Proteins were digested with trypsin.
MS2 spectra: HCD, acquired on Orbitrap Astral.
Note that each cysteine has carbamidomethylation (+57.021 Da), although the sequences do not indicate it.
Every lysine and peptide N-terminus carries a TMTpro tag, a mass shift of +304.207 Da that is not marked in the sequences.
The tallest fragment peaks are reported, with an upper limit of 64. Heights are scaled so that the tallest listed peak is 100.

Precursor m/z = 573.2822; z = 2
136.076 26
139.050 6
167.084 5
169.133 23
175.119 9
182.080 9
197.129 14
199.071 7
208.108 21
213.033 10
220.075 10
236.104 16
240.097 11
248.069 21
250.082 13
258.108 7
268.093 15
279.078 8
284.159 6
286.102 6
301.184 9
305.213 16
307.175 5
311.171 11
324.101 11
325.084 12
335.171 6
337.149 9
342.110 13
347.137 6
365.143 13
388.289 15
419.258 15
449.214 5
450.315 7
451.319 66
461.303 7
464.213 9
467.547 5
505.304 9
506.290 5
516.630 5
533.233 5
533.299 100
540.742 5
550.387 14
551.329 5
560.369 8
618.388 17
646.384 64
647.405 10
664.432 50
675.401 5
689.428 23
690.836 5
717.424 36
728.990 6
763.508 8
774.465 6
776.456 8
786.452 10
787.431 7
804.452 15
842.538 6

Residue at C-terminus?
Tyrosine, Y.

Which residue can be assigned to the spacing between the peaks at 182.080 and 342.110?
The spacing comes out at 160.030. That corresponds to cysteine (C) with carbamidomethylation, residue mass 160.031.

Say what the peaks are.
y1 182.08 | y2 342.11 | b1 419.26 | b2 533.30 | b3 646.38 | b4 717.42 | b5 804.45 | y2-H2O 324.10 | b5-H2O 786.45 | b5-NH3 787.43 | a2 505.30 | a3 618.39 | a4 689.43 | a5 776.46 | imm(Y) 136.08 | intact tag 305.21

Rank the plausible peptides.
NNLASCY
Confidence: 0.98

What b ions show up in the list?
b1, b2, b3, b4 and b5.